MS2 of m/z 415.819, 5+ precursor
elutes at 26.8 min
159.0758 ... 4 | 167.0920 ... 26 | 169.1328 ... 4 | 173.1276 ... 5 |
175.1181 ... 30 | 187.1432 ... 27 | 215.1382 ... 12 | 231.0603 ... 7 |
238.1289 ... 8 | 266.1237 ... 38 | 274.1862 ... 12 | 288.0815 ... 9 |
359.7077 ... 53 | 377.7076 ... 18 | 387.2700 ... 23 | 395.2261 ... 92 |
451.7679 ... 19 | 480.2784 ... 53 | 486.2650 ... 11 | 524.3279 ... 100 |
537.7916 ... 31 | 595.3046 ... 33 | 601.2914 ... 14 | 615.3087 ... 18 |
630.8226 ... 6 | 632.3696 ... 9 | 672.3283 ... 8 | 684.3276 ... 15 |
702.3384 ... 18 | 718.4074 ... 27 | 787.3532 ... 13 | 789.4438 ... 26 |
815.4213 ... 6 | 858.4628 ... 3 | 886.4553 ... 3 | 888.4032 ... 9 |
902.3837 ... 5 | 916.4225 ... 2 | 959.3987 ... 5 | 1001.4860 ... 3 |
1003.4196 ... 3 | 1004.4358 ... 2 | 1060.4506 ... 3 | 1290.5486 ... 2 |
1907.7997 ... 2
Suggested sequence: LTLRDESADDGIAH(cam)HLVR
Estimated probability: 0.85
Runners-up: none in contention
PTMs: carbamidomethylation on H14
Calculated mass: 2074.0556 Da
Cleavages seen: 12 of 17
Labelled peaks: int. SA 159.0758 | y1 175.1181 | a2 187.1432 | b2 215.1382 | int. DD 231.0603 | int. AH(cam)-CO 238.1289 | int. AH(cam) 266.1237 | y2 274.1862 | int. DDG 288.0815 | y5++ 359.7077 | y3 387.2700 | y6++ 395.2261 | y7++ 451.7679 | y8++ 480.2784 | int. TLRD 486.2650 | y4 524.3279 | y9++ 537.7916 | y10++ 595.3046 | b16+++ 601.2914 | y11++ 630.8226 | y5 718.4074 | y6 789.4438 | b7 815.4213 | a8 858.4628 | b8 886.4553 | b9 1001.4860

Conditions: The sample was sourced from Mycolicibacterium smegmatis. The sample: material: cells; genotype: ApeB-FLAG; treatment: anhydrotetracycline induction; dose: 10 ng/mL anhydrotetracycline; time: stationary phase (24 h); medium: Middlebrook 7H9 with 0.2% glycerol and 0.05% Tween 80; extract: anti-FLAG immunoprecipitation eluate. For digestion, trypsin was used. Measured on Orbitrap Fusion Lumos (HCD).